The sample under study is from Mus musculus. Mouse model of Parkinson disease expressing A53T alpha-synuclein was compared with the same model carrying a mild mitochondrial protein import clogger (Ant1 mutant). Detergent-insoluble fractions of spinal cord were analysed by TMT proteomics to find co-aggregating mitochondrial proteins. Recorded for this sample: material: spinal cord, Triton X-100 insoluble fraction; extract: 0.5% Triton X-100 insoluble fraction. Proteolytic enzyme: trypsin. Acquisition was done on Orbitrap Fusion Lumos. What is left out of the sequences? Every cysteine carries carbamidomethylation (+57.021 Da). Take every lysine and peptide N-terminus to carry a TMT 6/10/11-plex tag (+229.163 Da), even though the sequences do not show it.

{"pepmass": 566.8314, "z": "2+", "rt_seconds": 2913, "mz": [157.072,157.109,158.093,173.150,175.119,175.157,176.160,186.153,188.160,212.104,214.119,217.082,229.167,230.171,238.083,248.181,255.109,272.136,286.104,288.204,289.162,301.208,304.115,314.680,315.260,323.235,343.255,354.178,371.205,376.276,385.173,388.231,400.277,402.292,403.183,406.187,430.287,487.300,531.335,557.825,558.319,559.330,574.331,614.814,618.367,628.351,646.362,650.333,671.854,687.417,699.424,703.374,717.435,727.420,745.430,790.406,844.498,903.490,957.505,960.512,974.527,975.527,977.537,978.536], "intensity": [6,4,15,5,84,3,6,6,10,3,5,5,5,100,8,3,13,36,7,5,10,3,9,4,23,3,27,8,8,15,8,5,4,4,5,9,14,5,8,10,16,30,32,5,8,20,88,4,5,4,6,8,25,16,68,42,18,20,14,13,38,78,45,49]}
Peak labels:
175.119 → y1
289.162 → y2
388.231 → y3
487.300 → y4
574.331 → y5
703.374 → y6
790.406 → y7
343.255 → b1
430.287 → b2
559.330 → b3
646.362 → b4
745.430 → b5
844.498 → b6
157.109 → y1-H2O
158.093 → y1-NH3
272.136 → y2-NH3
371.205 → y3-NH3
628.351 → b4-H2O
727.420 → b5-H2O
315.260 → a1
402.292 → a2
531.335 → a3
618.367 → a4
717.435 → a5
557.825 → precursor-H2O++
558.319 → precursor-NH3++
214.119 → int VN
217.082 → int SE
286.104 → int SES-H2O
304.115 → int SES
403.183 → int SESV
230.171 → tag ion
Possible sequences: {"LSESVVNR": "confident, 99%"}
PTMs: only the fixed ones; Chemical formula: C45[13C]4H86N13[15N]O16; Calculated mass: 1131.6451 Da; Explained intensity: 65%; Bonds covered: 7 of 7; Precursor neutral mass: 1131.648 Da; Order taken from the database: none